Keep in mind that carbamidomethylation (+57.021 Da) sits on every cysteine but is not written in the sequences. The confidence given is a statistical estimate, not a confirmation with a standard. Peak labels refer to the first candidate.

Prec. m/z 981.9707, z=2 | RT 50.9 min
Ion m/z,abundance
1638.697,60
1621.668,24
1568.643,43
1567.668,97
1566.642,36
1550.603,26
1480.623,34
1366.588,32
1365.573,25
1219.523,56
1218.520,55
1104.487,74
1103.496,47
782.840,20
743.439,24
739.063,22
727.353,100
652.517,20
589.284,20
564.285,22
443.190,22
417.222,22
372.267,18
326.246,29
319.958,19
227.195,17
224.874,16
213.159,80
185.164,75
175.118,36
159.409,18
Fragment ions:
* 175.118 = y1
* 417.222 = y3
* 564.285 = y4
* 727.353 = y5
* 1103.496 = y8
* 1218.520 = y9
* 1365.573 = y10
* 1566.642 = y12
* 213.159 = b2
* 326.246 = b3
* 185.164 = a2
* 1219.523 = y9 isotope
* 1366.588 = y10 isotope
Interpretation: LVLASNFDNFDYFNQR
Reliability: 0.99
Alternatives: none
Chemical formula: C90H127N23O27; Intensity explained: 52%; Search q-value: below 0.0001; Protein's organism: Saccharomyces cerevisiae; Stretches of unproven order: L1-V2, S5-N6, N9-D11, N14-Q15

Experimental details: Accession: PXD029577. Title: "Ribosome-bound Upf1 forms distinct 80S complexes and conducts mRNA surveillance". Taxonomy: Saccharomyces cerevisiae. Recorded for this sample: method: Orbitrap Fusion Lumos, C-terminal FLAG tag dataset. Proteolytic enzyme: trypsin.